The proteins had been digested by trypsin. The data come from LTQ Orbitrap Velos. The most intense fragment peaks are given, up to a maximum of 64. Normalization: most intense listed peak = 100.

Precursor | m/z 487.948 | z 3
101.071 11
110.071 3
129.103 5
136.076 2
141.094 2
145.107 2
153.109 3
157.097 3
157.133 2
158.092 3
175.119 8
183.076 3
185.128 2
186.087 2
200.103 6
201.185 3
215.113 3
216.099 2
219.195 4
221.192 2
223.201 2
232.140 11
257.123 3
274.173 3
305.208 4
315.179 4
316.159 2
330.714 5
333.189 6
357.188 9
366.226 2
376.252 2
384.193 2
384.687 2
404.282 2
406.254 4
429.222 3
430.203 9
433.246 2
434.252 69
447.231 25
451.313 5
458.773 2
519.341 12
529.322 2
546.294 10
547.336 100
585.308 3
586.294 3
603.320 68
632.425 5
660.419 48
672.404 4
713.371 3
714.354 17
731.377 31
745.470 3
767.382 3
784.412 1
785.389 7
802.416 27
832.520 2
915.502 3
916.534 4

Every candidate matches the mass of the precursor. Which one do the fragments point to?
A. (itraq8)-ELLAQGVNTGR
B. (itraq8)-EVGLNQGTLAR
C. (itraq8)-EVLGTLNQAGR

A = (itraq8)-ELLAQGVNTGR. In terms of matched b and y ions, the counts are 13 for A, 2 for B and 3 for C.

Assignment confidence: very strong, 99%
Annotation: 175.12 y1 +R | 232.14 y2 +G | 333.19 y3 +T | 447.23 y4 +N | 546.29 y5 +V | 603.32 y6 +G | 731.38 y7 +Q | 802.42 y8 +A | 915.50 y9 +L | 434.25 b1 +(itraq8)-E | 547.34 b2 +L | 660.42 b3 +L | 916.53 b6 +AQG | 158.09 y1-NH3 | 215.11 y2-NH3 | 315.18 y3-H2O | 316.16 y3-NH3 | 429.22 y4-H2O | 430.20 y4-NH3 | 585.31 y6-H2O | 586.29 y6-NH3 | 713.37 y7-H2O | 714.35 y7-NH3 | 357.19 y7-H2O^2 | 784.41 y8-H2O | 785.39 y8-NH3 | 529.32 b2-H2O | 406.25 a1 | 519.34 a2 | 632.43 a3 | 129.10 internal GV-CO | 157.10 internal GV | 157.13 internal LA-CO | 185.13 internal LA | 186.09 internal QG | 200.10 internal AQ | 216.10 internal NT | 257.12 internal AQG | 101.07 Imm-Q